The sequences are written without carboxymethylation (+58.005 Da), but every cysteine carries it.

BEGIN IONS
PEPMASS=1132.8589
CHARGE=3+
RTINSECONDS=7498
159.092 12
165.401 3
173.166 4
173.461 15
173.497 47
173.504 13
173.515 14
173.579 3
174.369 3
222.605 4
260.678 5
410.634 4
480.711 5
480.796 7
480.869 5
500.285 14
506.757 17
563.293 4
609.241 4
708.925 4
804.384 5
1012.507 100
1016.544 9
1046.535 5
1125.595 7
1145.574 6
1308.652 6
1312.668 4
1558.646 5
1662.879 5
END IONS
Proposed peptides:
- IGAGGIDGYLVEYCVEGSDEWIPANTEPVER (60%)
Assignments:
mz,ion
500.285,y4
1012.507,y9
506.757,y9^2
1125.595,y10
563.293,y10^2
804.384,b9
1016.544,b11
1145.574,b12
1308.652,b13
159.092,imm(W)

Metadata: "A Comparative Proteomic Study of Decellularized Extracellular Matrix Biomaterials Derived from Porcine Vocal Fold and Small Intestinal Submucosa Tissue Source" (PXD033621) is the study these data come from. The sample derives from Sus scrofa. The study compares the proteomes of decellularized extracellular matrix (dECM) biomaterials from two porcine tissue sources. Native vocal fold tissue, vocal fold dECM, and a commercial small intestinal submucosa dECM were each analysed in six runs. Recorded for this sample: material: vocal fold; treatment: native (not decellularized). Digestion protease: trypsin. Acquired on Orbitrap Fusion.